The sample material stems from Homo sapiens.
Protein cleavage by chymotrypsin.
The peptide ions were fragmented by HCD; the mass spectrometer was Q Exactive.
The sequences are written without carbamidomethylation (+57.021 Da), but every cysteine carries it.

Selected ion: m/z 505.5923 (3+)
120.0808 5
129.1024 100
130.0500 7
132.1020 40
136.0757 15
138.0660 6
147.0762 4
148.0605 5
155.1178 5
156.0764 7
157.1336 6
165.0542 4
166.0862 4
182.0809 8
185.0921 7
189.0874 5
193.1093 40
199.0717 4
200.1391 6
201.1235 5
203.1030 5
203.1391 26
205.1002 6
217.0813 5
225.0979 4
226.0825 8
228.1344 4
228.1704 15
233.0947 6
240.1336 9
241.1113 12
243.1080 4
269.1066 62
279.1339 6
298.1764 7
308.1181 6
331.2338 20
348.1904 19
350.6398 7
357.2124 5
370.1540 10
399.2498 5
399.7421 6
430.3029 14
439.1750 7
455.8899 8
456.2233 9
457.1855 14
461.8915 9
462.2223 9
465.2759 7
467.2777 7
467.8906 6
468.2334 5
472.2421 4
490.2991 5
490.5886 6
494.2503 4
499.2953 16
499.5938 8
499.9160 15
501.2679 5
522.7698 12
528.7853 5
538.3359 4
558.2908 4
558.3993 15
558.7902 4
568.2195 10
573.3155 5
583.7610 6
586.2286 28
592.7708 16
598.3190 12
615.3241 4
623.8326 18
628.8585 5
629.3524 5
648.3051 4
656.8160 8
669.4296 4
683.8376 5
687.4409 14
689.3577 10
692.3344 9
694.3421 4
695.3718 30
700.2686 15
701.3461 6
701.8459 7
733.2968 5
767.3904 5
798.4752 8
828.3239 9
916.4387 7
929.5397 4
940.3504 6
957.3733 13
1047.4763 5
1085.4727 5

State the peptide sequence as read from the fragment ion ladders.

The precursor, m/z 505.5923 with charge state 3+, has neutral mass 1513.755 Da.

Stepping through the y ions from the C-terminus, beginning from water plus a proton (19.018):
y1 132.1020: +113.0842 = L/I
y2 203.1391: +71.0371 = A
y3 331.2338: +128.0947 = K
y4 430.3029: +99.0691 = V
y5 558.3993: +128.0964 = K
y6 687.4409: +129.0416 = E
y8 929.5397: +242.0988 = a mass that would fit N + Q
What remains between the final y ion and the whole peptide (MH+)? 585.22 = an open gap

The b ions, taken from the N-terminus, build up from a proton (1.007):
b2 269.1066: +268.0993 = a mass that would fit H + M
b3 370.1540: +101.0474 = T
b4 457.1855: +87.0315 = S
b5 586.2286: +129.0431 = E
b6 700.2686: +114.0400 = N
b7 828.3239: +128.0553 = Q
b8 957.3733: +129.0494 = E
b9 1085.4727: +128.0994 = K

Together the steps give <gap 268.0993>TSENQEKVKAL, with each open stretch written as its mass. Read L as L or I.

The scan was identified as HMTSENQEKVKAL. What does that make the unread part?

268.0993: HM, 268.099 by calculation
Its calculated mass is 1513.756 Da, and the precursor gives 1513.755.

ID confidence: 99%
Annotation: y1 (132.10), TS internal (189.09), SE-H2O internal (199.07), KA internal (200.14), y2 (203.14), MT-CO internal (205.10), SE internal (217.08), KV internal (228.17), MT internal (233.09), a2 (241.11), NQ internal (243.11), b2 (269.11), y3 (331.23), b6^2+ (350.64), EKV internal (357.21), b3 (370.15), y7-H2O^2+ (399.25), y7-NH3^2+ (399.74), y4 (430.30), b4-H2O (439.18), b4 (457.19), y8^2+ (465.28), p-H2O^3+ (499.59), p-NH3^3+ (499.92), y5 (558.40), b5-H2O (568.22), y10^2+ (573.32), b10-H2O^2+ (583.76), b5 (586.23), b10^2+ (592.77), y11-NH3^2+ (615.32), y11^2+ (623.83), b11-NH3^2+ (648.31), b11^2+ (656.82), y6-H2O (669.43), y6 (687.44), y12^2+ (689.36), b12^2+ (692.33), b6 (700.27), y7-NH3 (798.48), b7 (828.32), y8 (929.54), b8-NH3 (940.35), b8 (957.37), b9 (1085.47)